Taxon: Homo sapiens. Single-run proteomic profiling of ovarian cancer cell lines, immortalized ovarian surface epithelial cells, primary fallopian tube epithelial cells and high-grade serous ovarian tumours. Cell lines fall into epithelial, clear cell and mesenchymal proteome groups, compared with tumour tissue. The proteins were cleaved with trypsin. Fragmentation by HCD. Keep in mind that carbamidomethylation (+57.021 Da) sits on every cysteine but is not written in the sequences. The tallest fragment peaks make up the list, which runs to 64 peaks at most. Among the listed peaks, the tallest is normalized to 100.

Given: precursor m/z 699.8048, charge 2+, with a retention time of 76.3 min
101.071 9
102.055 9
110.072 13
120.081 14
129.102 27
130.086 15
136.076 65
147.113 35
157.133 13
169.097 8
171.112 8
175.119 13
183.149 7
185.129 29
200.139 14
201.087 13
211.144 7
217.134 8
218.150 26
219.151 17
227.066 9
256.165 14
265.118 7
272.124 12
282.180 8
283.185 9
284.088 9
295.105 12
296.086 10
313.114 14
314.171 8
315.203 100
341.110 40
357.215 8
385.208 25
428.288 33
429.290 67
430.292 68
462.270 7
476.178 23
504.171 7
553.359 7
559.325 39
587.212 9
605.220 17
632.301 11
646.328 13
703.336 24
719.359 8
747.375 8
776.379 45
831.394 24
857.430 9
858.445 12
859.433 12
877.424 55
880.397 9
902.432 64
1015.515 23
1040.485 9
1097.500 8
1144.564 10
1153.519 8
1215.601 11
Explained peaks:
147.113,y1 +K
218.150,y2 +A
315.203,y3 +P
462.270,y4 +F
559.325,y5 +P
719.359,y6 +C
776.379,y7 +G
877.424,y8 +T
1040.485,y9 +Y
1097.500,y10 +G
129.102,y1-H2O
130.086,y1-NH3
200.139,y2-H2O
227.066,b2-H2O
284.088,b3-H2O
341.110,b4-H2O
504.171,b5-H2O
605.220,b6-H2O
102.055,a1
169.097,int. PA
265.118,int. YT
120.081,imm F
136.076,imm Y
Proposed peptide: EN(deam)GGYTGCPFPAK, 99%
Explained intensity: 45%
Protein match: Helicase MOV-10 (MOV10, Q9HCE1)
Taxon: Homo sapiens
Measured neutral mass: 1397.595 Da